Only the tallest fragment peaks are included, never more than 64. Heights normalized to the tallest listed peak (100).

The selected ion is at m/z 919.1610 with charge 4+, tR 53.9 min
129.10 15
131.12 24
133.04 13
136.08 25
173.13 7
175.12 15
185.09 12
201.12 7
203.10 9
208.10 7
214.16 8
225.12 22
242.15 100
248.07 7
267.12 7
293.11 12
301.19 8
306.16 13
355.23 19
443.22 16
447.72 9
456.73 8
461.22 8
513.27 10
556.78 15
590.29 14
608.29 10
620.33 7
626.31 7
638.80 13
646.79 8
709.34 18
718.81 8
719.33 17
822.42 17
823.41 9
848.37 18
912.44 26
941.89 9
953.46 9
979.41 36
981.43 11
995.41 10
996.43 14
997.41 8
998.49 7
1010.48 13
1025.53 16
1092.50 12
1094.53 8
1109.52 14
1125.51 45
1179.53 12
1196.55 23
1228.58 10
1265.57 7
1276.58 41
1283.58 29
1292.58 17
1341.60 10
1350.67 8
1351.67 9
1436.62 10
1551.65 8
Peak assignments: {"175.12": "y(1) +R", "306.16": "y(2) +M", "443.22": "y(3) +H", "590.29": "y(4) +F", "719.33": "y(5) +Q(+0.98)", "848.37": "y(6) +E", "979.41": "y(7) +M", "1092.50": "y(8) +I", "1179.53": "y(9) +S", "1276.58": "y(10) +P", "638.80": "y(10)²⁺", "1436.62": "y(11) +C(+57.02)", "718.81": "y(11)²⁺", "1551.65": "y(12) +D", "941.89": "y(15)²⁺ +TTE", "242.15": "b(2) +IQ", "355.23": "b(3) +I", "1350.67": "b(12)", "997.41": "y(16)-H2O²⁺", "225.12": "b(2)-NH3", "214.16": "a(2)", "173.13": "internal-SI-CO", "185.09": "internal-PS", "201.12": "internal-SI", "203.10": "internal-TT", "293.11": "internal-YE", "133.04": "C(cam) immonium", "136.08": "Y immonium", "1351.67": "b(12)+i"}
Interpretation: IQIFEKGDFSGQM(+15.99)YETTEDC(+57.02)PSIMEQ(+0.98)FHMR as its M+2 isotope
Probability: 0.90
Runners-up: none in contention
Modifications: oxidation on M13, carbamidomethylation on C20 and deamidation on Q26
Molecular formula: C158H235N39O54S4
Explained intensity: 52%
Backbone bonds with an ion: 16 of 29
From protein: Gamma-crystallin S (CRYGS, P22914)

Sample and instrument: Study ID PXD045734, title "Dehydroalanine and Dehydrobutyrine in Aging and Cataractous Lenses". Sample source (organism): Homo sapiens. Conditions of this sample: material: lens fiber cells; extract: urea-soluble fraction; lens region: inner nucleus. Digest: trypsin. Acquired on Q Exactive with HCD.